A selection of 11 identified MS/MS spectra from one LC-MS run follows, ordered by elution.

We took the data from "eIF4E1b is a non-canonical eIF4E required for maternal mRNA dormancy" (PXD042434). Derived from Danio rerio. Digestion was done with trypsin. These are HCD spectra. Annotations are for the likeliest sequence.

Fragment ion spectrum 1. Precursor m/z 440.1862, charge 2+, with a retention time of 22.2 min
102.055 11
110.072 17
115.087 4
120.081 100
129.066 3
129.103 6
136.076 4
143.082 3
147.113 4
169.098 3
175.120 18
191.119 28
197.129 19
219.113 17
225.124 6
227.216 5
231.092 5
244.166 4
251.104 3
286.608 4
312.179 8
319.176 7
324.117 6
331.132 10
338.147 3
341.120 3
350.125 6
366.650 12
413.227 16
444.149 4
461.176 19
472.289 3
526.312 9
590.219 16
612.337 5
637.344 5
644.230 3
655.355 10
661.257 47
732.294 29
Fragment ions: [(175.120, "y1 +R"), (324.117, "y2 +C[+45.9877]"), (461.176, "y3 +H"), (590.219, "y4 +E"), (661.257, "y5 +A"), (331.132, "y5++"), (732.294, "y6 +A"), (366.650, "y6++"), (219.113, "b2 +FA"), (444.149, "y3-NH3"), (286.608, "y4-H2O++"), (644.230, "y5-NH3"), (191.119, "a2"), (115.087, "internal AA-CO"), (143.082, "internal AA"), (338.147, "internal AEH"), (102.055, "imm E"), (110.072, "imm H"), (120.081, "imm F")]
Top hit: FAAEHC[+45.9877]R 90%

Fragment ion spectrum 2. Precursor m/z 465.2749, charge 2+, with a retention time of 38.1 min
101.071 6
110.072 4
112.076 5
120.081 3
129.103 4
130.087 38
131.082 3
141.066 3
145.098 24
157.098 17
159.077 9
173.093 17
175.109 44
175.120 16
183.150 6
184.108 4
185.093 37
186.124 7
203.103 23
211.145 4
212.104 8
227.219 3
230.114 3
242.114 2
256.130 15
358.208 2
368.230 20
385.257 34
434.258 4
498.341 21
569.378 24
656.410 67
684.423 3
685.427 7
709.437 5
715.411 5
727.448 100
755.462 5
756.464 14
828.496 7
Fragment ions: [(175.120, "y1 +R"), (385.257, "y3 +PI"), (498.341, "y4 +L"), (569.378, "y5 +A"), (656.410, "y6 +S"), (727.448, "y7 +A"), (828.496, "y8 +T"), (203.103, "b2 +TT"), (368.230, "y3-NH3"), (709.437, "y7-H2O"), (185.093, "b2-H2O"), (256.130, "b3-H2O"), (175.109, "a2"), (131.082, "internal AS-CO"), (141.066, "internal AS-H2O"), (145.098, "internal TA-CO"), (159.077, "internal AS"), (173.093, "internal TA"), (183.150, "internal LP-CO"), (211.145, "internal LP"), (212.104, "internal ASA-H2O"), (230.114, "internal ASA")]
Top hit: TTASALPIR 99%
Calculated mass: 928.5342 Da | Precursor error: +1.1 ppm | Stretches of unproven order: P7-I8

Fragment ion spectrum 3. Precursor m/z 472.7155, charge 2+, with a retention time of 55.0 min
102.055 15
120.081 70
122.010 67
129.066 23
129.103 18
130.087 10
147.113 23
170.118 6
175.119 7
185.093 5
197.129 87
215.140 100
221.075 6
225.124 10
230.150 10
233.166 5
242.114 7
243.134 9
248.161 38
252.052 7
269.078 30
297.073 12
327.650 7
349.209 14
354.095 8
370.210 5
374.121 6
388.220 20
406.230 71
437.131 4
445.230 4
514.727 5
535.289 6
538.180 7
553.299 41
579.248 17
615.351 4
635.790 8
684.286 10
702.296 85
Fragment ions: [(147.113, "y1 +K"), (248.161, "y2 +T"), (349.209, "y3 +T"), (406.230, "y4 +G"), (553.299, "y5 +F"), (702.296, "y6 +C[+45.9877]"), (243.134, "b2 +EI"), (129.103, "y1-H2O"), (130.087, "y1-NH3"), (230.150, "y2-H2O"), (388.220, "y4-H2O"), (535.289, "y5-H2O"), (684.286, "y6-H2O"), (225.124, "b2-H2O"), (374.121, "b3-H2O"), (102.055, "a1"), (215.140, "a2"), (269.078, "internal C[+45.9877]F-CO"), (297.073, "internal C[+45.9877]F"), (354.095, "internal C[+45.9877]FG"), (120.081, "imm F")]
Top hit: EIC[+45.9877]FGTTK 90%

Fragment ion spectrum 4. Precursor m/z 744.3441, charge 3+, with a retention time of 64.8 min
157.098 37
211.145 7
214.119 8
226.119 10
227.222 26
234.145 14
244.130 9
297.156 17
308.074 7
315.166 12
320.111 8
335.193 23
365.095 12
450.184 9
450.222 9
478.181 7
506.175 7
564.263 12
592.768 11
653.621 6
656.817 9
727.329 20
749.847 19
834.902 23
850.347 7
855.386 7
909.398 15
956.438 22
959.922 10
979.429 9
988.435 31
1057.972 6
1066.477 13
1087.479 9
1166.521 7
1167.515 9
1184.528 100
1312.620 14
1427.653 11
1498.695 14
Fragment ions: [(234.145, "y2 +SK"), (335.193, "y3 +T"), (450.222, "y4 +D"), (564.263, "y5 +N"), (727.329, "y6 +Y"), (855.386, "y7 +Q"), (956.438, "y8 +T"), (1087.479, "y9 +M"), (1184.528, "y10 +P"), (592.768, "y10++"), (1312.620, "y11 +K"), (656.817, "y11++"), (1427.653, "y12 +D"), (1498.695, "y13 +A"), (749.847, "y13++"), (834.902, "y15++ +GI"), (909.398, "y16++ +C[+45.9877]"), (959.922, "y17++ +T"), (988.435, "y18++ +G"), (1066.477, "y20++ +GV"), (157.098, "b2 +VG"), (1166.521, "y10-H2O"), (979.429, "y18-H2O++"), (1057.972, "y20-NH3++"), (214.119, "internal GVG"), (244.130, "internal DK"), (308.074, "internal GTC[+45.9877]"), (315.166, "internal ADK"), (320.111, "internal C[+45.9877]GI"), (365.095, "internal GTC[+45.9877]G"), (1167.515, "y10-H2O M+1")]
Top hit: VGVGTC[+45.9877]GIADKPMTQYNDTSK 90%

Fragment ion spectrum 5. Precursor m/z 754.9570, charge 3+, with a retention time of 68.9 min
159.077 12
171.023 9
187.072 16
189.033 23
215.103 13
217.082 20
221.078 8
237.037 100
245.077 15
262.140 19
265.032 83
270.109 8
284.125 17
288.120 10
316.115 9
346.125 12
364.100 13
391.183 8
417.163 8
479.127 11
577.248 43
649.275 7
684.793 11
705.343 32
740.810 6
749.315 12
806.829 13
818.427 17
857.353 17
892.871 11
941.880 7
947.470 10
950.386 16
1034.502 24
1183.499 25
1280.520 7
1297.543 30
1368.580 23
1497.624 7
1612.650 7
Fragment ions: [(262.140, "y2 +DK"), (391.183, "y3 +E"), (577.248, "y5 +GE"), (705.343, "y6 +K"), (818.427, "y7 +I"), (947.470, "y8 +E"), (1034.502, "y9 +S"), (1183.499, "y10 +C[+45.9877]"), (1297.543, "y11 +N"), (649.275, "y11++"), (1368.580, "y12 +A"), (684.793, "y12++"), (1497.624, "y13 +E"), (749.315, "y13++"), (1612.650, "y14 +D"), (806.829, "y14++"), (857.353, "y15++ +T"), (892.871, "y16++ +A"), (950.386, "y17++ +D"), (265.032, "b2 +DC[+45.9877]"), (364.100, "b3 +V"), (479.127, "b4 +D"), (1280.520, "y11-NH3"), (941.880, "y17-NH3++"), (237.037, "a2"), (159.077, "internal DA-CO"), (187.072, "internal DA"), (215.103, "internal VD"), (217.082, "internal TD"), (245.077, "internal DE"), (270.109, "internal DAT-H2O"), (288.120, "internal DAT"), (316.115, "internal DEA"), (346.125, "internal TDE"), (417.163, "internal ATDE")]
Top hit: DC[+45.9877]VDATDEANC[+45.9877]SEIKGEEDK 90%

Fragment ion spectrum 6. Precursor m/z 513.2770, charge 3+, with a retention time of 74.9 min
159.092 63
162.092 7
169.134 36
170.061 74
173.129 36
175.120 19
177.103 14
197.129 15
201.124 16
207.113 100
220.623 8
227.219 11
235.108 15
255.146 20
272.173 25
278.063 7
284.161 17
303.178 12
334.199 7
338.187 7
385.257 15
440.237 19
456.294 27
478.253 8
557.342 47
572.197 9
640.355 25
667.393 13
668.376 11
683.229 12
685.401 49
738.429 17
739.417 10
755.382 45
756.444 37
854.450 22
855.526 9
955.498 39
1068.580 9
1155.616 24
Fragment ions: [(175.120, "y1 +R"), (303.178, "y2 +Q"), (440.237, "y3 +H"), (220.623, "y3++"), (640.355, "y5 +SL"), (755.382, "y6 +D"), (854.450, "y7 +V"), (955.498, "y8 +T"), (478.253, "y8++"), (1068.580, "y9 +L"), (1155.616, "y10 +S"), (284.161, "internal PVS"), (159.092, "imm W")]
Top hit: WPVSLTVDSLHQR 99%
Calculated mass: 1536.8049 Da | Precursor error: +2.8 ppm | Stretches of unproven order: W1-V3, S9-L10

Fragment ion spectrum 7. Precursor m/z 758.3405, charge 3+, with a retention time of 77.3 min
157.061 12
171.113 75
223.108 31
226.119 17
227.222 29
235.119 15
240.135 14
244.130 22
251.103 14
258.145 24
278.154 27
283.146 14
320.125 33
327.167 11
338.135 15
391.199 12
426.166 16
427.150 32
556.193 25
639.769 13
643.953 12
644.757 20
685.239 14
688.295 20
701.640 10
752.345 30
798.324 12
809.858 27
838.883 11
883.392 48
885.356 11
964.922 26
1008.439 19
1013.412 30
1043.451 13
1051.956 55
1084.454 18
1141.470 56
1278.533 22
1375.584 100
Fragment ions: [(278.154, "y2 +MK"), (427.150, "y3 +C[+45.9877]"), (556.193, "y4 +E"), (685.239, "y5 +E"), (798.324, "y6 +L"), (885.356, "y7 +S"), (1013.412, "y9 +GA"), (1084.454, "y10 +A"), (1141.470, "y11 +G"), (1278.533, "y12 +H"), (639.769, "y12++"), (1375.584, "y13 +P"), (688.295, "y13++"), (752.345, "y14++ +K"), (809.858, "y15++ +D"), (883.392, "y16++ +F"), (964.922, "y17++ +Y"), (1008.439, "y18++ +S"), (1051.956, "y19++ +S"), (701.640, "y19+++"), (171.113, "b2 +GI"), (258.145, "b3 +S"), (1043.451, "y19-NH3++"), (240.135, "b3-H2O"), (327.167, "b4-H2O"), (223.108, "internal SY-CO"), (235.119, "internal PH"), (244.130, "internal DK"), (251.103, "internal SY"), (320.125, "internal SSY-H2O"), (338.135, "internal SSY"), (391.199, "internal FDK"), (426.166, "internal YFD")]
Top hit: GISSYFDKPHGAGASLEEC[+45.9877]MK 90%

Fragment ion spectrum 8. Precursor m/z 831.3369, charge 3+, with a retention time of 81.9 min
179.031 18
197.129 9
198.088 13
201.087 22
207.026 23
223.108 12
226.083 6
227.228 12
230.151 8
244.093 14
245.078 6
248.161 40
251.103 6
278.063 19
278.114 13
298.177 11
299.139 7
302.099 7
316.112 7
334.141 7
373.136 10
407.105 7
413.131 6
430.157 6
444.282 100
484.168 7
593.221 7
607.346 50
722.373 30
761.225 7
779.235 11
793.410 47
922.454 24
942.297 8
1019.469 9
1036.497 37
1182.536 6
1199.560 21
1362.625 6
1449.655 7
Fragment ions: [(248.161, "y2 +TK"), (444.282, "y4 +PV"), (607.346, "y5 +Y"), (722.373, "y6 +D"), (793.410, "y7 +A"), (922.454, "y8 +E"), (1036.497, "y9 +N"), (1199.560, "y10 +Y"), (1362.625, "y11 +Y"), (1449.655, "y12 +S"), (207.026, "b2 +GC[+45.9877]"), (278.063, "b3 +A"), (407.105, "b4 +E"), (779.235, "b8"), (942.297, "b9 +Y"), (230.151, "y2-H2O"), (1019.469, "y9-NH3"), (1182.536, "y10-NH3"), (761.225, "b8-H2O"), (179.031, "a2"), (197.129, "internal PV"), (201.087, "internal AE"), (223.108, "internal SY-CO"), (226.083, "internal NE-H2O"), (244.093, "internal NE"), (245.078, "internal DE"), (251.103, "internal SY"), (278.114, "internal YN"), (298.177, "internal PVT"), (302.099, "internal EGD"), (316.112, "internal DEA"), (373.136, "internal AEGD"), (430.157, "internal NEAD")]
Top hit: GC[+45.9877]AEGDEAYTSYYNEADYPVTK 90%

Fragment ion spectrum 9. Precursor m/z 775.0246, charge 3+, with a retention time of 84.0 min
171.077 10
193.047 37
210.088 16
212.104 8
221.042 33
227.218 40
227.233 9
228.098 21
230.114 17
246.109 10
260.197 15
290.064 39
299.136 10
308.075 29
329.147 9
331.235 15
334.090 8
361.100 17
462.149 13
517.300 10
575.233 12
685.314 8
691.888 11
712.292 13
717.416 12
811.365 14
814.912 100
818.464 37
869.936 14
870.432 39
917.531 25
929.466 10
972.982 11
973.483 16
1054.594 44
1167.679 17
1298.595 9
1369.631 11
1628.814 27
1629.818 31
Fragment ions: [(260.197, "y2 +LK"), (331.235, "y3 +A"), (517.300, "y5 +GE"), (717.416, "y7 +SL"), (818.464, "y8 +T"), (917.531, "y9 +V"), (1054.594, "y10 +H"), (1167.679, "y11 +L"), (691.888, "y13++ +SQ"), (1628.814, "y15 +PC[+45.9877]"), (814.912, "y15++"), (929.466, "y17++ +TQ"), (972.982, "y18++ +S"), (221.042, "b2 +AC[+45.9877]"), (308.075, "b3 +S"), (869.936, "y16-H2O++"), (870.432, "y16-NH3++"), (290.064, "b3-H2O"), (361.100, "b4-H2O"), (193.047, "a2"), (212.104, "internal TQ-H2O"), (228.098, "internal SAS-H2O"), (230.114, "internal TQ"), (246.109, "internal SAS"), (334.090, "internal PC[+45.9877]S"), (462.149, "internal QPC[+45.9877]S"), (575.233, "internal PC[+45.9877]SQL"), (712.292, "internal PC[+45.9877]SQLH"), (973.483, "y18++ M+1"), (1629.818, "y15 M+1")]
Top hit: AC[+45.9877]SASTQPC[+45.9877]SQLHVTSLGEALK 90%

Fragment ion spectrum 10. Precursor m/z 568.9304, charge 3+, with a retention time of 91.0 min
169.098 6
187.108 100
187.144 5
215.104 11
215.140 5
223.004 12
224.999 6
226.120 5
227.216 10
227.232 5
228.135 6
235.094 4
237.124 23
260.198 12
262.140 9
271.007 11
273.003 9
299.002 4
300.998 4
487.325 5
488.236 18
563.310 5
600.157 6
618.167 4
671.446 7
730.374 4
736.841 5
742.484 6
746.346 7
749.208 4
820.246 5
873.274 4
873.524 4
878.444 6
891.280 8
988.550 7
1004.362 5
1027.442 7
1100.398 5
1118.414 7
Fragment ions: [(260.198, "y2 +LK"), (187.144, "y3++ +I"), (487.325, "y4 +N"), (671.446, "y6 +AL"), (742.484, "y7 +A"), (873.524, "y8 +M"), (988.550, "y9 +D"), (563.310, "y10++ +H"), (215.104, "b2 +DV"), (736.841, "y13-H2O++"), (187.108, "a2"), (228.135, "internal LN")]
Top hit: DVESC[+45.9877]HDMAALNILK 90%

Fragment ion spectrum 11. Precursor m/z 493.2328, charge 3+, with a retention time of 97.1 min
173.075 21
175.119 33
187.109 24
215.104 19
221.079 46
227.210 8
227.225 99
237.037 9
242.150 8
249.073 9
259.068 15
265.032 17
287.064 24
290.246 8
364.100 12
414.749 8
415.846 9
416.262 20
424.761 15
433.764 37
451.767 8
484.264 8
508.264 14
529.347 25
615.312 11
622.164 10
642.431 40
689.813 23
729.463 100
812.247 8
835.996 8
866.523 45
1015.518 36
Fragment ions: [(175.119, "y1 +R"), (416.262, "y3 +LQ"), (529.347, "y4 +L"), (642.431, "y5 +L"), (729.463, "y6 +S"), (866.523, "y7 +H"), (433.764, "y7++"), (1015.518, "y8 +C[+45.9877]"), (508.264, "y8++"), (615.312, "y10++ +DV"), (689.813, "y11++ +C[+45.9877]"), (249.073, "b2 +VC[+45.9877]"), (364.100, "b3 +D"), (424.761, "y7-H2O++"), (221.079, "a2"), (187.109, "internal DV-CO"), (215.104, "internal DV"), (237.037, "internal C[+45.9877]D-CO"), (242.150, "internal LQ"), (259.068, "internal C[+45.9877]H-CO"), (265.032, "internal C[+45.9877]D"), (287.064, "internal C[+45.9877]H")]
Top hit: VC[+45.9877]DVC[+45.9877]HSLLLQR 90%